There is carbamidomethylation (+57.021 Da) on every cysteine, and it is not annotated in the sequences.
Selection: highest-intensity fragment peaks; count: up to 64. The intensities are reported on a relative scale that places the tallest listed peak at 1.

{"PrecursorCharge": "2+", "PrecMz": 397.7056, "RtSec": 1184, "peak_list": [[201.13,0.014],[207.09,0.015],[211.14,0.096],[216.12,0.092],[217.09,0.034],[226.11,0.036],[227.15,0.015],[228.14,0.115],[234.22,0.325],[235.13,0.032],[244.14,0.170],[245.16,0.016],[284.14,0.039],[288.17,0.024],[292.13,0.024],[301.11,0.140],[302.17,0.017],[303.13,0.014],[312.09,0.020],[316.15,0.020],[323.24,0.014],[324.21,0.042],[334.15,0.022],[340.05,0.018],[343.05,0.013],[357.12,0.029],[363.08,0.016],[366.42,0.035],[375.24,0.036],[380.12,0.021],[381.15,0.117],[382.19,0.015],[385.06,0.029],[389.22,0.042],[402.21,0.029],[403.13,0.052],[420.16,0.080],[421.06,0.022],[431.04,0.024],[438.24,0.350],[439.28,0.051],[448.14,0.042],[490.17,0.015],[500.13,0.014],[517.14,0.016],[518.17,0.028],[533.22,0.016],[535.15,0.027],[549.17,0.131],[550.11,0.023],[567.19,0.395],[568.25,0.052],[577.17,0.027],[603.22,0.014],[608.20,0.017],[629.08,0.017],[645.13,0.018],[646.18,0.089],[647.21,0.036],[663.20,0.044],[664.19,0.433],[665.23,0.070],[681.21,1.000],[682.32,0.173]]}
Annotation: 211.14 [b2-NH3], 216.12 [y2-H2O], 228.14 [b2], 234.22 [y2], 357.12 [b3], 381.15 [y3], 382.19 [y3 M+1], 420.16 [y4-H2O], 421.06 [y4-H2O M+1], 438.24 [y4], 439.28 [y4 M+1], 549.17 [y5-H2O], 550.11 [y5-H2O M+1], 567.19 [y5], 568.25 [y5 M+1], 663.20 [y6-H2O], 681.21 [y6], 682.32 [y6 M+1]
Possible sequences:
* INEGFSK (confident, 99%)
Mods: none; Molecular formula: C35H55N9O12; Calculated monoisotopic mass: 793.3970 Da; Mass error: -0.5 ppm; Intensity explained: 62%; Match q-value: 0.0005; Neutral mass: 793.397 Da; Residues whose order the peaks leave open: S6-K7

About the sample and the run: The sample comes from Bacillus subtilis subsp. subtilis NCIB 3610 = ATCC 6051 = DSM 10. The sample: strain: NCIB 3610; material: pellicle biofilm cells; time: 32 h. The enzyme used for digestion was trypsin. The method of fragmentation was HCD. The fragment scans are low resolution (about ±0.5 m/z).